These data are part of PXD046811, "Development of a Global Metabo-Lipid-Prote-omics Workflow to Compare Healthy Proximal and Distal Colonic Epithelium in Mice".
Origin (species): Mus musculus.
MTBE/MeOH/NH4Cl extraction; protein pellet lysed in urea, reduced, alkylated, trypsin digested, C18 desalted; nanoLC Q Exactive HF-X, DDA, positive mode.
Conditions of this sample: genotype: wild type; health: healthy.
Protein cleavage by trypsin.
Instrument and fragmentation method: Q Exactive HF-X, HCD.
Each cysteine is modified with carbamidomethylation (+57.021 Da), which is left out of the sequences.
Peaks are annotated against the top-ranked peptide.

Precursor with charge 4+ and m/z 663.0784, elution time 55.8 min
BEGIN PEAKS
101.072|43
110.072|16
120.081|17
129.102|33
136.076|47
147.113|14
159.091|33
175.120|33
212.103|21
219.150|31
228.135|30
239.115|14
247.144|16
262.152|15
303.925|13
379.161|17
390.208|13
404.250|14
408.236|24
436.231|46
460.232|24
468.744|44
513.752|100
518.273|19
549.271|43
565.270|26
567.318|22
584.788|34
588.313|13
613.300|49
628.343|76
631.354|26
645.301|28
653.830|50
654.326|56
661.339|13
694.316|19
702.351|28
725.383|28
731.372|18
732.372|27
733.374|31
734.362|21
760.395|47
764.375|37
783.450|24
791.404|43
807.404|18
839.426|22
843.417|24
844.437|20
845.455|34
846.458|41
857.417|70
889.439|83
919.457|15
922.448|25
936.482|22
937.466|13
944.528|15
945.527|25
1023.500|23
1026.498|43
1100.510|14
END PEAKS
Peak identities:
mz,ion
147.113,y1 +K
404.250,y4 +GVT
567.318,y5 +Y
725.383,y7 +SA
839.426,y8 +N
936.482,y9 +P
468.744,y9^2
247.144,b2 +FV
764.375,b14^2
857.417,b15^2 +W
129.102,y1-H2O
919.457,y9-NH3
460.232,y9-NH3^2
702.351,b6-H2O
219.150,a2
379.161,internal SAYG
110.072,imm. H
120.081,imm. F
136.076,imm. Y
159.091,imm. W
Likeliest peptide: FVEDTKKGVHAEEGWPNSAYGVTK (confidence 90%)
Modified residues: none; Calculated monoisotopic mass: 2648.2871 Da; Precursor error: -1.0 ppm; Share of listed intensity explained: 28%; Bonds covered: 8 of 23; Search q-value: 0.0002; Residues whose order the peaks leave open: F1-V2, E3-G14, S18-A19, G21-T23